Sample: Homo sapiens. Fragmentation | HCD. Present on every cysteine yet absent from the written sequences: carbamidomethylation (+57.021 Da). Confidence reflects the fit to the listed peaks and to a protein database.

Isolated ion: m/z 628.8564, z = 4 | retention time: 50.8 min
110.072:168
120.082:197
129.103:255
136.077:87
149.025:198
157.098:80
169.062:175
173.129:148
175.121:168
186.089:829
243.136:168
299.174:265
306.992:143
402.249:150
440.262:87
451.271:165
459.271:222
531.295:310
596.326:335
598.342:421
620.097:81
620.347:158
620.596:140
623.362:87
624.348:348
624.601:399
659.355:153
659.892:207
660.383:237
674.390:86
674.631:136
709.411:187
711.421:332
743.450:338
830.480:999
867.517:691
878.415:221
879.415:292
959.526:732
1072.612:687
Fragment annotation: 175.12 -> y1 +R; 402.25 -> y3 +NI; 531.30 -> y4 +E; 743.45 -> y6 +IV; 830.48 -> y7 +S; 959.53 -> y8 +E; 1072.61 -> y9 +L; 620.35 -> y11-H2O++; 624.60 -> prec-NH3++++; 299.17 -> internal-GQL
Candidate: (+42.01)-SMLGTKRTLPKGQLESIVENIR - 90%
Elemental formula: C108H190N32O34S
Precursor mass error: +4.9 ppm
Explained intensity: 38%
From protein: ATP-dependent 6-phosphofructokinase, liver type (PFKL, P17858)
Location: 464-485
Species: Homo sapiens
Observed mass: 2511.396 Da
Stretches of unproven order: S1-Q13, I17-V18, N20-I21